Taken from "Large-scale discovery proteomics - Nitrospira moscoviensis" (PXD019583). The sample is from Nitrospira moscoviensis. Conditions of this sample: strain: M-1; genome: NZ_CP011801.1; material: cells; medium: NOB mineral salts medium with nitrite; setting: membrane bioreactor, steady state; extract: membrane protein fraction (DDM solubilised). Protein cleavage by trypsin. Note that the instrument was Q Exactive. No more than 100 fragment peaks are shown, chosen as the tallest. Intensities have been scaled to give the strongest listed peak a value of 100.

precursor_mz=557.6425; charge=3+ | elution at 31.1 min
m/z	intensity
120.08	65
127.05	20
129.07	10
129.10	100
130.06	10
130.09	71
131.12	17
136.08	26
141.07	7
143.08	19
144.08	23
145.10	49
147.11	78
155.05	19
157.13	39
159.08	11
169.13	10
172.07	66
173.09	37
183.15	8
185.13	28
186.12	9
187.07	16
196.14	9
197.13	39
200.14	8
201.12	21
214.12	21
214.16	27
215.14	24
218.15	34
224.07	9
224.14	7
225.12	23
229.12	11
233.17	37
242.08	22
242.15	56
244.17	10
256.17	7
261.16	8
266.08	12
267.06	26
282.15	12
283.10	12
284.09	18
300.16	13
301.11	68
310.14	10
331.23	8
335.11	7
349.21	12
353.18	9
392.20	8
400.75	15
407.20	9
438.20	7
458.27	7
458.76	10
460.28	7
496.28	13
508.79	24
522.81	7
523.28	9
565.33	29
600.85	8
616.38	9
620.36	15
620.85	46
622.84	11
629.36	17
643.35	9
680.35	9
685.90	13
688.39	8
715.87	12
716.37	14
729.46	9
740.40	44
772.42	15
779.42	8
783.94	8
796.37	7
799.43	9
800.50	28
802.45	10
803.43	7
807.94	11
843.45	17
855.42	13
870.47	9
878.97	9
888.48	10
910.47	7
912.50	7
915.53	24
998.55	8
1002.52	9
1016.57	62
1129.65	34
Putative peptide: NGEIQLTDALRELAK
Reliability: near certain
Mods: none; Molecular formula: C71H123N21O25; Monoisotopic mass: 1669.8999 Da; Precursor mass error: +3.5 ppm; Species: Nitrospira moscoviensis; Observed mass: 1669.906 Da; Order not shown by the fragments: N1-G2
Peaks accounted for: 129.10 [y1-H2O]; 130.09 [y1-NH3]; 144.08 [a2]; 147.11 [y1]; 155.05 [b2-NH3]; 172.07 [b2]; 200.14 [y2-H2O]; 201.12 [y2-NH3]; 218.15 [y2]; 282.15 [GEI-H2O internal]; 283.10 [b3-H2O]; 284.09 [b3-NH3]; 300.16 [GEI internal]; 301.11 [b3]; 331.23 [y3]; 400.75 [y7 2+]; 458.27 [y8 2+]; 460.28 [y4]; 508.79 [y9 2+]; 565.33 [y10 2+]; 616.38 [y5]; 620.36 [y11-H2O 2+]; 620.85 [y11-NH3 2+]; 629.36 [y11 2+]; 685.90 [y12 2+]; 729.46 [y6]; 800.50 [y7]; 915.53 [y8]; 1016.57 [y9]; 1129.65 [y10]